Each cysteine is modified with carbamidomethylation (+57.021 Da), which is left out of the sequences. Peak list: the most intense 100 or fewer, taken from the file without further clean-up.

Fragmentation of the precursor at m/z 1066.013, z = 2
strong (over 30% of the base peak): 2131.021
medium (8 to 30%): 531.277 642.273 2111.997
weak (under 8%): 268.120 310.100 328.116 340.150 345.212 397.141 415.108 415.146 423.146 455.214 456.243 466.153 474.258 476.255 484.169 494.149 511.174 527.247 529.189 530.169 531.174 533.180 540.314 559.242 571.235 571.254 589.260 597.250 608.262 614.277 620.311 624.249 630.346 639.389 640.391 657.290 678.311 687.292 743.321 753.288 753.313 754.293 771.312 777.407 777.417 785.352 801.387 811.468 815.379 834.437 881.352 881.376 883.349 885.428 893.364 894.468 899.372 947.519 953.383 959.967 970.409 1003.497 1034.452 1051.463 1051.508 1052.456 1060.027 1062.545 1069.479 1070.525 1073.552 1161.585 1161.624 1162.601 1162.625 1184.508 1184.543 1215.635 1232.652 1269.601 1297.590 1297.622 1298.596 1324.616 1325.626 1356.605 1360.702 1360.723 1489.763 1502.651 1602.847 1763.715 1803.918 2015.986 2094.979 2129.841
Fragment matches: 345.212 is y3, 474.258 is y4, 531.277 is y5, 630.346 is y6, 777.417 is y7, 834.437 is y8, 947.519 is y9, 1062.545 is y10, 1161.624 is y11, 1232.652 is y12, 1360.723 is y13, 1489.763 is y14, 1602.847 is y15, 1803.918 is y17, 959.967 is y18++, 2015.986 is y19, 328.116 is b3, 415.146 is b4, 529.189 is b5, 642.273 is b6, 771.312 is b7, 899.372 is b8, 970.409 is b9, 1069.479 is b10, 1184.508 is b11, 1297.590 is b12, 456.243 is y4-H2O, 1215.635 is y12-NH3, 310.100 is b3-H2O, 511.174 is b5-H2O, 753.313 is b7-H2O, 953.383 is b9-NH3, 1051.463 is b10-H2O, 614.277 is a6, 743.321 is a7, 1269.601 is a12, 2131.021 is p, 527.247 is int. PDSNI, 1162.625 is y11 M+1, 1298.596 is b12 M+1
Assignment: DPDSNIEQAVDLGFVGEPTK (prob. 99%)
Mods: none | Monoisotopic mass: 2130.0117 Da | Backbone bonds with an ion: 17 of 19 | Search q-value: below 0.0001 | Order not fixed by the main ion series: P18-K20

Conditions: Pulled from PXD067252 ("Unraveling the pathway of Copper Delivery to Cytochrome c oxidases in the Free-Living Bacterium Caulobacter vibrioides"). The analysed material came from Caulobacter vibrioides NA1000. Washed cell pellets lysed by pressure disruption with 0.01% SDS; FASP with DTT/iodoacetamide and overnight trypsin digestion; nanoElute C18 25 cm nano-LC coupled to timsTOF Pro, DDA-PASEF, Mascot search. Sample details: strain: NA1000; material: whole cells. Proteins were subjected to digestion with trypsin. Data acquired on timsTOF Pro.